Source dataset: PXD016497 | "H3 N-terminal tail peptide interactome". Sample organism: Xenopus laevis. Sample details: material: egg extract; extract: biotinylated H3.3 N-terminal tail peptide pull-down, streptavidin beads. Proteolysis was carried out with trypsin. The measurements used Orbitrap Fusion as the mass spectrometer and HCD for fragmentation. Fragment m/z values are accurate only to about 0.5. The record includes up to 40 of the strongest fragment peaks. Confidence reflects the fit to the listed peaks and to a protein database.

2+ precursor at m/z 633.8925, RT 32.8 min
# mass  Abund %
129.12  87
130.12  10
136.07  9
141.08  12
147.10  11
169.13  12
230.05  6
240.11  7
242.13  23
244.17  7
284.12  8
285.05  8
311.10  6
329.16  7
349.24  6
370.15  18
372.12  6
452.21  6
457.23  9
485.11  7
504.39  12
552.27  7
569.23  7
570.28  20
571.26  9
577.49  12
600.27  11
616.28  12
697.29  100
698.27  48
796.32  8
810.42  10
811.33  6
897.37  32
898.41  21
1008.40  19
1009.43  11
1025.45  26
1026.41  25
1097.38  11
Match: LKQSLPPGLSVK 99%
Mods: none
Molecular formula: C58H103N15O16
Theoretical neutral mass: 1265.7707 Da
Precursor mass error: -0.2 ppm
Cleavages seen: 7 of 11
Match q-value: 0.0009
Source protein: Large ribosomal subunit protein eL38 (rpl38.L, Q66KV2)
Protein positions: 56-67
Protein's organism: Xenopus laevis
Assigned peaks: 129.12 (y1-H2O) | 147.10 (y1) | 242.13 (b2) | 349.24 (y7(2+)) | 370.15 (b3) | 457.23 (b4) | 485.11 (y5-H2O) | 504.39 (y10-H2O(2+)) | 552.27 (b5-H2O) | 570.28 (b5) | 571.26 (b5 M+1) | 577.49 (y11(2+)) | 600.27 (y6) | 697.29 (y7) | 698.27 (y7 M+1) | 810.42 (y8) | 811.33 (y8 M+1) | 897.37 (y9) | 898.41 (y9 M+1) | 1008.40 (y10-NH3) | 1009.43 (y10-NH3 M+1) | 1025.45 (y10)